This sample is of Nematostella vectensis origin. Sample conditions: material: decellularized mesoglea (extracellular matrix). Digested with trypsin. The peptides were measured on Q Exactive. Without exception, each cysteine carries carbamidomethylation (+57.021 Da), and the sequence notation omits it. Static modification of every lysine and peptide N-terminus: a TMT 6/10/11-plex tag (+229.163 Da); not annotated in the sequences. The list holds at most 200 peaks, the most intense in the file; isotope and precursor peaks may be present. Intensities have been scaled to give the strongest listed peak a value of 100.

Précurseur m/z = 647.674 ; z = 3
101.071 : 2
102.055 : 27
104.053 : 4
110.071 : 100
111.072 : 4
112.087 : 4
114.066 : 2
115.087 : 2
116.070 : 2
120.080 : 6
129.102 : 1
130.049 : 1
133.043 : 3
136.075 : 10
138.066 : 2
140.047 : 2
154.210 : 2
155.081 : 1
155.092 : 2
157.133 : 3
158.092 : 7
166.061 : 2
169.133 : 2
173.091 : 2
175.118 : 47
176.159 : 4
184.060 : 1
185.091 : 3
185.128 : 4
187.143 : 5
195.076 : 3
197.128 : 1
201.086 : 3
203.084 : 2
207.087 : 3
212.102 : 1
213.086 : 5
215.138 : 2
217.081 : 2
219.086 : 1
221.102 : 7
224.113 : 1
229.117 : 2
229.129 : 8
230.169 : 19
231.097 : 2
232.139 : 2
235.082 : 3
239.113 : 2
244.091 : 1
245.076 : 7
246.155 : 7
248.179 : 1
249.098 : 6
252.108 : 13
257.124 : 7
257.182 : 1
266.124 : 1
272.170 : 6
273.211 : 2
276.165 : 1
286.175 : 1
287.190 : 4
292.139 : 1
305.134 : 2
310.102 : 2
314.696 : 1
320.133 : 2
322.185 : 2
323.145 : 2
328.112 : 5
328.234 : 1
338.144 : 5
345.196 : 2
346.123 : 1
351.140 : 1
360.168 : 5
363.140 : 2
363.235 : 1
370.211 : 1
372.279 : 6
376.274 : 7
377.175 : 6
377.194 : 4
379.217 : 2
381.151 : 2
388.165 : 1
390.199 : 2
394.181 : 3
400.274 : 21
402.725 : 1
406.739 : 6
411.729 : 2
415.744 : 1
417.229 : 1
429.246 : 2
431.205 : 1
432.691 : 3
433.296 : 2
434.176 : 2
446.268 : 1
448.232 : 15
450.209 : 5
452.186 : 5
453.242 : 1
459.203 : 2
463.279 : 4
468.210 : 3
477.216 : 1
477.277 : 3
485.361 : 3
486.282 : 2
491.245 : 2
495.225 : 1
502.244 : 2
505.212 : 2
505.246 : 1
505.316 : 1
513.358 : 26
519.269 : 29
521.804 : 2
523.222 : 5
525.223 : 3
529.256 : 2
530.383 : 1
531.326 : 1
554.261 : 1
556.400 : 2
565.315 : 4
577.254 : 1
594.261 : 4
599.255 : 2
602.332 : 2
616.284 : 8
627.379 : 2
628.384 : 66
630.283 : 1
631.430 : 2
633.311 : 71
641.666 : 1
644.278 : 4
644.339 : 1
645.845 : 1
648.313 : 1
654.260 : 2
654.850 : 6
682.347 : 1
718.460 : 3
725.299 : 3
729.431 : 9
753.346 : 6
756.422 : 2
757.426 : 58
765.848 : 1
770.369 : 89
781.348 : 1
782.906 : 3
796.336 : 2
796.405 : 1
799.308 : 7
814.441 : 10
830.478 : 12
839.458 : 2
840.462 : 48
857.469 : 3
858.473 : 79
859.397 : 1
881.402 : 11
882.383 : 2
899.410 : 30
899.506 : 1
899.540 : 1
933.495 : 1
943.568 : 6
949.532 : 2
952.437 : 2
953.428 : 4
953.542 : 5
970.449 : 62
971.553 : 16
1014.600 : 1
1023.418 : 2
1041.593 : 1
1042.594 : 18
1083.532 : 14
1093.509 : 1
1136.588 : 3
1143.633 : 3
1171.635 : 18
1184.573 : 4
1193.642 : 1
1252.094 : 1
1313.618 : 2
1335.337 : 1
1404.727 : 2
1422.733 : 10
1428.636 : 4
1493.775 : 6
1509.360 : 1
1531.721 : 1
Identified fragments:
y1: 175.118
y2: 246.155
y3: 377.194
y4: 448.232
y5: 519.269
y6: 633.311
y7: 770.369
y8: 899.410
y8^2+: 450.209
y9: 970.449
y10: 1083.532
y11: 1184.573
y12: 1313.618
y13: 1428.636
b1: 287.190
b2: 400.274
b3: 513.358
b4: 628.384
b5: 757.426
b6: 858.473
b7: 971.553
b8: 1042.594
b9: 1171.635
b10^2+: 654.850
b11: 1422.733
b12: 1493.775
b13^2+: 782.906
y1-NH3: 158.092
y2-NH3: 229.129
y3-NH3: 360.168
y4-NH3: 431.205
y5-NH3: 502.244
y6-NH3: 616.284
y7-NH3: 753.346
y7-NH3^2+: 377.175
y8-H2O: 881.402
y8-NH3: 882.383
y9-H2O: 952.437
y9-NH3: 953.428
y9-NH3^2+: 477.216
b6-H2O: 840.462
b7-H2O: 953.542
b10-H2O^2+: 645.845
b11-H2O: 1404.727
a2: 372.279
a3: 485.361
a5: 729.431
a6: 830.478
a7: 943.568
a8: 1014.600
a9: 1143.633
prec-H2O^3+: 641.666
internal IA-CO: 157.133
internal AE-CO: 173.091
internal IA: 185.128
internal TI-CO: 187.143
internal TI-H2O: 197.128
internal AE: 201.086
internal AM: 203.084
internal ET-H2O: 213.086
internal TI: 215.138
internal DE-CO: 217.081
internal HN-CO: 224.113
internal LD: 229.117
internal ET: 231.097
internal DE: 245.076
internal HN: 252.108
internal NAA: 257.124
internal TIA: 286.175
internal AEH-H2O: 320.133
internal HNA: 323.145
internal DET-H2O: 328.112
internal AEH: 338.144
internal DET: 346.123
internal EHN-H2O: 363.140
internal EHN: 381.151
internal NAAM: 388.165
internal HNAA: 394.181
internal AEHN: 452.186
immonium E: 102.055
immonium M: 104.053
immonium H: 110.071
immonium R-NH3: 112.087
cleaved tag: 230.169
Putative IDs:
#1 GLLDETIAEHNAAMAR - 0.99
Modified residues: only the fixed ones | Theoretical neutral mass: 1939.9989 Da | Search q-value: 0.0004 | Measured neutral mass: 1940.000 Da | Residues the ladder does not order: none